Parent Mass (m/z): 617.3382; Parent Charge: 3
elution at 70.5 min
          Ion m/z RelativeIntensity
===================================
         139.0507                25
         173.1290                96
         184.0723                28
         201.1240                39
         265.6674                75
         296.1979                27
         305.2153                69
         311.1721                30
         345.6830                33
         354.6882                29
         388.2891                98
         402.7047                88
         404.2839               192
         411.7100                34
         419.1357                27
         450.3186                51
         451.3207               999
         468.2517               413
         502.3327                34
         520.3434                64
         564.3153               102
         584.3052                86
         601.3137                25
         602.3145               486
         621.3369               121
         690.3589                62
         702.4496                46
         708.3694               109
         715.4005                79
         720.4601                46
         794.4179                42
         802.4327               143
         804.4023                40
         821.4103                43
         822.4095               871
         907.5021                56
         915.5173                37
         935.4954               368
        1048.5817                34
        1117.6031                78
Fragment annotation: 451.3207 is y1, 602.3145 is y2, 715.4005 is y3, 802.4327 is y4, 915.5173 is y5, 404.2839 is b1, 564.3153 is b2, 621.3369 is b3, 708.3694 is b4, 822.4095 is b5, 935.4954 is b6, 1048.5817 is b7, 584.3052 is y2-18, 690.3589 is b4-18, 804.4023 is b5-18, 1117.6031 is b8-18, 794.4179 is a5, 907.5021 is a6, 173.1290 is int(LS-28), 201.1240 is int(LS), 419.1357 is int(C[+57.0215]GSN), 305.2153 is intact tag
Proposed sequence: [+304.2071]-VC[+57.0215]GSNLLSIC[+47.9847]K[+304.2071]
Posterior probability: 90%
Calculated monoisotopic mass: 1848.9935 Da
Error: -0.4 ppm
Explained intensity: 78%
Source protein: Myelin proteolipid protein (Plp1, P60202)
Protein's organism: Mus musculus
Residues whose order the peaks leave open: none

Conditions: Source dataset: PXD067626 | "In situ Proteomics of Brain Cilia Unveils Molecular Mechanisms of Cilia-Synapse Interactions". The sample was obtained from Mus musculus. Experimental condition: extract: streptavidin-enriched biotinylated proteins; fraction: fraction 8. The sample was digested using trypsin. Fragmentation by HCD.